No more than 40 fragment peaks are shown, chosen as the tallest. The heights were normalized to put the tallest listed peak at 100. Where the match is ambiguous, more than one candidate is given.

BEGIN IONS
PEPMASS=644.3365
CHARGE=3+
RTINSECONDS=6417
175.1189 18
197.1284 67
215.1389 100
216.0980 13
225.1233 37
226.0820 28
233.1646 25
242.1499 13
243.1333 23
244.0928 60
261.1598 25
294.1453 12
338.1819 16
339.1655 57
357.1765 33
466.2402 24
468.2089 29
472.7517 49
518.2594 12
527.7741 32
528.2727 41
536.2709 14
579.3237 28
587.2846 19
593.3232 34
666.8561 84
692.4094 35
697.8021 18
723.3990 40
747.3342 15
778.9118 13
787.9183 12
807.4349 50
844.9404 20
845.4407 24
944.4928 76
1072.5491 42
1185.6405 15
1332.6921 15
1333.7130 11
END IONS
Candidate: ELNEIFLQHDLLQYR (0.99)
Modifications: none
Molecular formula: C88H135N23O26
Share of listed intensity explained: 85%
Bond coverage: 13 of 14
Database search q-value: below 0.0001
Observed mass: 1929.988 Da
Marked peaks: 175.1189 y1; 215.1389 a2; 216.0980 internal NE-CO; 225.1233 b2-H2O; 226.0820 internal NE-H2O; 233.1646 internal IF-CO; 242.1499 internal LQ; 243.1333 b2; 244.0928 internal NE; 261.1598 internal IF; 338.1819 y2; 339.1655 b3-H2O; 357.1765 b3; 466.2402 y3; 468.2089 b4-H2O; 472.7517 y7++; 527.7741 y8-H2O++; 528.2727 y8-H2O++ 13C; 579.3237 y4; 593.3232 y9++; 666.8561 y10++; 692.4094 y5; 723.3990 y11++; 778.9118 y12-H2O++; 787.9183 y12++; 807.4349 y6; 844.9404 y13++; 845.4407 y13++ 13C; 944.4928 y7; 1072.5491 y8; 1185.6405 y9

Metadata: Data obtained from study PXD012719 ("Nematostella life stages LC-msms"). The analysed material came from Nematostella vectensis. The peptides result from digestion with trypsin. MS instrument: Q Exactive | fragmentation: HCD.